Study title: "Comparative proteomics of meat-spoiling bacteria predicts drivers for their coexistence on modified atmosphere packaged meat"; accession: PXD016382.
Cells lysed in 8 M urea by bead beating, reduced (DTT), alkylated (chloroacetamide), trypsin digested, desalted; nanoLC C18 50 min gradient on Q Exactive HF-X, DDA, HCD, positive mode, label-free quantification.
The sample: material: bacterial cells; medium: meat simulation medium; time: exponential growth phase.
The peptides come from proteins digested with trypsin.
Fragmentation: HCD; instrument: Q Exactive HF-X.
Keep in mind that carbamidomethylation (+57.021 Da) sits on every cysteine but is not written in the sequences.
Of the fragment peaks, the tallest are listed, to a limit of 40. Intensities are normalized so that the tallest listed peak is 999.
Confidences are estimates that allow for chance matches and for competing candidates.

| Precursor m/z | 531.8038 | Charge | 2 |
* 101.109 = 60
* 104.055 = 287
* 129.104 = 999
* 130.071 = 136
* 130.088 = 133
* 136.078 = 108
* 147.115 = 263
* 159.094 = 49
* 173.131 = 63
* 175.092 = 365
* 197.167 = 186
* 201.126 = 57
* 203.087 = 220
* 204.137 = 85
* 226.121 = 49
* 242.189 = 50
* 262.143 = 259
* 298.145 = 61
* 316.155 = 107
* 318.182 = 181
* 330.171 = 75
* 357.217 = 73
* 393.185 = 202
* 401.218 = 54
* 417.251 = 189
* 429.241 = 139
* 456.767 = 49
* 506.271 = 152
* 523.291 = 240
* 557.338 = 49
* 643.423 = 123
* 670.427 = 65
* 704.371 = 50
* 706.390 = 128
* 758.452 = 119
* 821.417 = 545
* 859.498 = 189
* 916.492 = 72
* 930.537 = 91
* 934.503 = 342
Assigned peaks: y1 +K at 147.115, y2 +D at 262.143, y3 +M at 393.185, y4 +L at 506.271, y6 +SI at 706.390, y7 +D at 821.417, y8 +I at 934.503, b2 +KI at 242.189, b3 +D at 357.217, b5 +SI at 557.338, b6 +L at 670.427, b8 +MD at 916.492, y1-H2O at 129.104, y1-NH3 at 130.088, a1 at 101.109, precursor-NH3²⁺ at 523.291, int SI-CO at 173.131, int SI at 201.126, int IDS-H2O at 298.145, int IDS at 316.155, int IDSI at 429.241, immonium M at 104.055
ID: KIDSILMDK
Estimated confidence: confident, 99%
Not ruled out: none close
Theoretical neutral mass: 1061.5791 Da; Precursor mass error: +13.1 ppm; Intensity explained: 65%; Cleavages seen: 7 of 8; Source protein: P-type Cu(+) transporter (RAK27_17005, A0AAW9JU17); Residues: 366-374; Order not fixed by the main ion series: S4-I5